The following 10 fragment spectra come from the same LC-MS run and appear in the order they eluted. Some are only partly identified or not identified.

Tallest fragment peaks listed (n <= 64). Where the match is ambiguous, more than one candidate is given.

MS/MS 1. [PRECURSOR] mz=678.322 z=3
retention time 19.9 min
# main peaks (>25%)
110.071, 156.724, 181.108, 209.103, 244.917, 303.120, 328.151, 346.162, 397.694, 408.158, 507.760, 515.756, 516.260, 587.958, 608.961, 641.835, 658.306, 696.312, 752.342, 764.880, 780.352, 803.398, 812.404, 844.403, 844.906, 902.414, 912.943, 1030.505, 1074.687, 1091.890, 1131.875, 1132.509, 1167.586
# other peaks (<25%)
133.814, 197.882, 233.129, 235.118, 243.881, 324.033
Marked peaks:
ion	m/z
y9	1030.505
y9^2	515.756
y14^2	844.403
y15^3 +H	608.961
b2 +AH	209.103
b3 +H	346.162
y14-64^2	812.404
b3-18	328.151
a2	181.108
PYM(ox) internal	408.158
immonium H	110.071
Candidate sequences:
1) AHHPYM(ox)IHP(ox)GFHTGDRK - 0.30

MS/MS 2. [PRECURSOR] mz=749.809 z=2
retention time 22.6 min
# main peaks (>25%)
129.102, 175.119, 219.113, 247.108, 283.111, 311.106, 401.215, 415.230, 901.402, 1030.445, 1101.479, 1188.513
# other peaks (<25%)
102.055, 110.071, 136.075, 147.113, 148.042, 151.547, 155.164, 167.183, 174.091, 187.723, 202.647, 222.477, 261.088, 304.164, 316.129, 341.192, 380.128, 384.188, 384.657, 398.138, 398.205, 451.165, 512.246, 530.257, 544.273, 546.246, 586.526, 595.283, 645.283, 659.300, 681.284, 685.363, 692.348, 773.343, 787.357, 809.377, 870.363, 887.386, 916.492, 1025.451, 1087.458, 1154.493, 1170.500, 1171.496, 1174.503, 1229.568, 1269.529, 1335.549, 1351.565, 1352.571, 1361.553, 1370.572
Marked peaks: -
Candidate sequences: no peptide assigned

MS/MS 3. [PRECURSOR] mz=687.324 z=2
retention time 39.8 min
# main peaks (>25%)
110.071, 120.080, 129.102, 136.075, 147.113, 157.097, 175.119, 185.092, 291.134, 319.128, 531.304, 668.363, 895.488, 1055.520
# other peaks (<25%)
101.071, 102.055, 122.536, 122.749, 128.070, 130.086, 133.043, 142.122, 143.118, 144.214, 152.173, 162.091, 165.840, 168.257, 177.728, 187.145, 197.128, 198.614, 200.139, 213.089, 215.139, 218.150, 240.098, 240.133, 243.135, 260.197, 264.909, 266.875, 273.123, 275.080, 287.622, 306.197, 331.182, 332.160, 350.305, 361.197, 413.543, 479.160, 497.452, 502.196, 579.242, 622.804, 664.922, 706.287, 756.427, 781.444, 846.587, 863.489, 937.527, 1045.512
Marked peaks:
ion	m/z
y1 +R	175.119
y2 +W	361.197
y4 +GL	531.304
y5 +H	668.363
y6 +L	781.444
y7 +N	895.488
y8 +C(cam)	1055.520
b2 +(+26)-EY	319.128
b3 +C(cam)	479.160
b5 +NL	706.287
a1	128.070
a2	291.134
C(cam)N internal	275.080
immonium E	102.055
immonium H	110.071
immonium C(cam)	133.043
immonium Y	136.075
Candidate sequences:
1) (+26)-EYC(cam)NLHGLWR - 0.45

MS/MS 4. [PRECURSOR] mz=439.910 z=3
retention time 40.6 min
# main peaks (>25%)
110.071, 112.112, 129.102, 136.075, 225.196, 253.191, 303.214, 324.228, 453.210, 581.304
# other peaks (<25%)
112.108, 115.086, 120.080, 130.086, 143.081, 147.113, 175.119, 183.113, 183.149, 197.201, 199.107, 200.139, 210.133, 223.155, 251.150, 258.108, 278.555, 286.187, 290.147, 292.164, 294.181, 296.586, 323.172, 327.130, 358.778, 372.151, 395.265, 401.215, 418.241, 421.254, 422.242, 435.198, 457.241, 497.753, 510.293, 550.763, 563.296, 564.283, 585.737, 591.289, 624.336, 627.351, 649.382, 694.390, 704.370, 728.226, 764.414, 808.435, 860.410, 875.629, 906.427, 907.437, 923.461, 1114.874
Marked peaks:
ion	m/z
y1 +K	147.113
y2 +R	303.214
y3 +D	418.241
y4 +Y	581.304
y5 +I	694.390
y6 +N	808.435
y7 +D	923.461
y8^2 +A	497.753
b2 +(+26)-II	253.191
b3 +A	324.228
b4 +A	395.265
b5 +D	510.293
b6 +N	624.336
y1-18	129.102
y1-17	130.086
y2-17	286.187
y3-17	401.215
y4-18	563.296
y4-17	564.283
y7-17	906.427
a1	112.112
a2	225.196
AA-28 internal	115.086
AA internal	143.081
AAD internal	258.108
AADN internal	372.151
YDR internal	435.198
immonium Y	136.075
Candidate sequences:
1) (+26)-IIAADNIYDRK - 0.90
Calculated mass: 1316.7089 Da
Bonds covered: 9 of 10
Residues whose order the peaks leave open: I1-I2

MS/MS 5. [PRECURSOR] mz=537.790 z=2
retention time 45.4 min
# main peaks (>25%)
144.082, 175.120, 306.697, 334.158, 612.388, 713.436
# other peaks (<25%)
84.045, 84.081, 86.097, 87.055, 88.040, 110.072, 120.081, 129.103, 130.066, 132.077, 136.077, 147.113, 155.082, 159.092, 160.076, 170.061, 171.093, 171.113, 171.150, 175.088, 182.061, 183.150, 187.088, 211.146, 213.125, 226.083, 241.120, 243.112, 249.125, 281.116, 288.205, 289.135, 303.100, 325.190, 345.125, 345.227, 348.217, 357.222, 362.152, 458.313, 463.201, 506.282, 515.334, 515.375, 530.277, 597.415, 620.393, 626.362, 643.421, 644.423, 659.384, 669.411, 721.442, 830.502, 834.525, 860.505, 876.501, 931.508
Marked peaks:
ion	m/z
y1 +R	175.120
y2 +L	288.205
y3 +G	345.227
y4 +L	458.313
y5 +G	515.334
y6 +P	612.388
y6^2	306.697
y7 +T	713.436
y7^2	357.222
y8 +F	860.505
b2 +(fo)-WF	362.152
b3 +T	463.201
y7-18^2	348.217
a1	187.088
a2	334.158
PG internal	155.082
GL internal	171.113
FT internal	249.125
PGLG internal	325.190
immonium L/I	86.097
immonium F	120.081
immonium W	159.092
Candidate sequences:
1) (fo)-WFTPGLGLR - 0.85
Calculated mass: 1073.5658 Da
Bonds covered: 8 of 8
Residues whose order the peaks leave open: none

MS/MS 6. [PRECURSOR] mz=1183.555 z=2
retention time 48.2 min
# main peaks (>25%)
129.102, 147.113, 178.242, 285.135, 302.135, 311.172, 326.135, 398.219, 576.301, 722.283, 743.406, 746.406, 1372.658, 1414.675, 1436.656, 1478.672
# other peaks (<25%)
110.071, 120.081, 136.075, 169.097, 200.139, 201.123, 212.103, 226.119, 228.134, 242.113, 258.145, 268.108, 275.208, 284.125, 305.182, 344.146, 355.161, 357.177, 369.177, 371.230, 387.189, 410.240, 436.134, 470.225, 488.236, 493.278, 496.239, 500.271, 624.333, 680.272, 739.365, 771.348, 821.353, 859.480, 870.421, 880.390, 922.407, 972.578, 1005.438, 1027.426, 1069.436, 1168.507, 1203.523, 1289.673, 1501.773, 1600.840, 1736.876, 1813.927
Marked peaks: -
Candidate sequences: none found

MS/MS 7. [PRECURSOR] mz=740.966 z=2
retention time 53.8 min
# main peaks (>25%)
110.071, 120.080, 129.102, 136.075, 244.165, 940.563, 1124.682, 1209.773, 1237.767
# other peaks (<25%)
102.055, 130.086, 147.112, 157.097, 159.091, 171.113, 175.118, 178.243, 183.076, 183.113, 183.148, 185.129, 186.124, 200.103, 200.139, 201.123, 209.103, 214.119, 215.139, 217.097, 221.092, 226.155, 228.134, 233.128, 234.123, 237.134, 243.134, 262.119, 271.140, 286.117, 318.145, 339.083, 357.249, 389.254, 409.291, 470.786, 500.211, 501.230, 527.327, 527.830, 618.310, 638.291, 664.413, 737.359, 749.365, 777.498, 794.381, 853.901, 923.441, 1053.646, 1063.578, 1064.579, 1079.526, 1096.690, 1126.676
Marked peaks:
ion	m/z
y1 +K	147.112
y2 +P	244.165
y3 +L	357.249
b3 +(+26)-RLI	409.291
b6 +PTG	664.413
b7 +L	777.498
b7^2	389.254
b8 +Y	940.563
b8^2	470.786
b9 +I	1053.646
b9^2	527.327
b10 +A	1124.682
b11 +L	1237.767
y1-18	129.102
y1-17	130.086
y2-18	226.155
a10	1096.690
a11	1209.773
GL internal	171.113
IA internal	185.129
immonium Y	136.075
b9^2+i	527.830
Candidate sequences:
1) (+26)-RLIPTGLYIALPK - 0.55

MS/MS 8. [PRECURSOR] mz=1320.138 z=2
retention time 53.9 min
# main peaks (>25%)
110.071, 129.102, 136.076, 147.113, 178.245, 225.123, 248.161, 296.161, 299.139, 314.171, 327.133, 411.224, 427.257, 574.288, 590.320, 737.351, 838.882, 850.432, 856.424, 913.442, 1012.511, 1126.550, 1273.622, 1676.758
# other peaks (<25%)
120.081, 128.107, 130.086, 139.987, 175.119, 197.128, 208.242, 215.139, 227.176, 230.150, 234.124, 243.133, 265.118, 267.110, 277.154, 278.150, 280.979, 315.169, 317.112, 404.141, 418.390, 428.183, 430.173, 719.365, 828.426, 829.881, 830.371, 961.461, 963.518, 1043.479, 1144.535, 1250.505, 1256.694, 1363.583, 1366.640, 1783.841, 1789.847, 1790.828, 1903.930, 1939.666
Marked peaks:
ion	m/z
y1 +K	147.113
y2 +T	248.161
y3 +Y	411.224
y4 +Y	574.288
y5 +Y	737.351
y6 +L	850.432
y7 +L	963.518
y11	1366.640
y15	1783.841
b2 +(ac)-IS	243.133
b3 +A	314.171
b4 +L	427.257
b5 +Y	590.320
b6 +E	719.365
b7 +H	856.424
b8 +G	913.442
b9 +V	1012.511
b10 +N	1126.550
b11 +F	1273.622
b15	1676.758
b15^2	838.882
b16 +L	1789.847
y1-18	129.102
y1-17	130.086
y2-18	230.150
b2-18	225.123
b3-18	296.161
b15-18^2	829.881
b15-17^2	830.371
a1	128.107
a2	215.139
a7	828.426
LL internal	227.176
YT internal	265.118
EH internal	267.110
LY internal	277.154
YY-28 internal	299.139
SND internal	317.112
YY internal	327.133
SSND internal	404.141
YYT internal	428.183
YEH internal	430.173
immonium H	110.071
immonium F	120.081
immonium Y	136.076
Candidate sequences:
1) (ac)-ISALYEHGVNFSSNDLLYYYTK - 0.85
Calculated mass: 2638.2591 Da
Bonds covered: 17 of 21
Residues whose order the peaks leave open: I1-S2, S12-D15

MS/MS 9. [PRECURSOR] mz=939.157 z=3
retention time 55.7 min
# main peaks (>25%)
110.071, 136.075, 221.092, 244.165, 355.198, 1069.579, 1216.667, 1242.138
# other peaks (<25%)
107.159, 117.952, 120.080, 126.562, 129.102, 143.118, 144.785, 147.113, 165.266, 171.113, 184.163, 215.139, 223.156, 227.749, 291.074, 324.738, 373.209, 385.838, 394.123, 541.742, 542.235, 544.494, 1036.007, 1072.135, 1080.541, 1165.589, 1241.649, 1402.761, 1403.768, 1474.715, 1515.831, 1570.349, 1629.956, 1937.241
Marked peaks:
ion	m/z
y1 +K	147.113
y2 +P	244.165
y3 +E	373.209
y9	1069.579
y10 +F	1216.667
y12 +SV	1402.761
y13 +I	1515.831
y23^2	1241.649
b2 +YG	221.092
b22^2	1165.589
y1-18	129.102
y3-18	355.198
b20-17^2	1036.007
GL-28 internal	143.118
GL internal	171.113
immonium H	110.071
immonium F	120.080
immonium Y	136.075
y12+i	1403.768
Candidate sequences:
1) YGLGSSDTTPAHIISVFNNLELLEPK - 0.40

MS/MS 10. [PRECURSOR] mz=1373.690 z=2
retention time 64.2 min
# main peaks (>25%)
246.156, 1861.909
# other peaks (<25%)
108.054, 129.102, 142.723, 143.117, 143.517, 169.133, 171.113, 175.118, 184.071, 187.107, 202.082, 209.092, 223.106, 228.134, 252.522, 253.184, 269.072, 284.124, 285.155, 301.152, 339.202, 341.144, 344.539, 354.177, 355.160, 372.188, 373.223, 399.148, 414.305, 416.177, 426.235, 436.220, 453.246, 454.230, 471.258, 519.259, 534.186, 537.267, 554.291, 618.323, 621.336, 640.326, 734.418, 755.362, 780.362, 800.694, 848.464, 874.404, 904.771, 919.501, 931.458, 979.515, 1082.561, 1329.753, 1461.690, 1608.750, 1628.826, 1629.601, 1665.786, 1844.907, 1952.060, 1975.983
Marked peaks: -
Candidate sequences: unidentified

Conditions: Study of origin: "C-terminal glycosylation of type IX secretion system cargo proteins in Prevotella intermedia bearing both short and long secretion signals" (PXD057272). Material from Prevotella intermedia ATCC 25611 = DSM 20706 was analysed. Protease: trypsin. The instrument used was Orbitrap Fusion Lumos.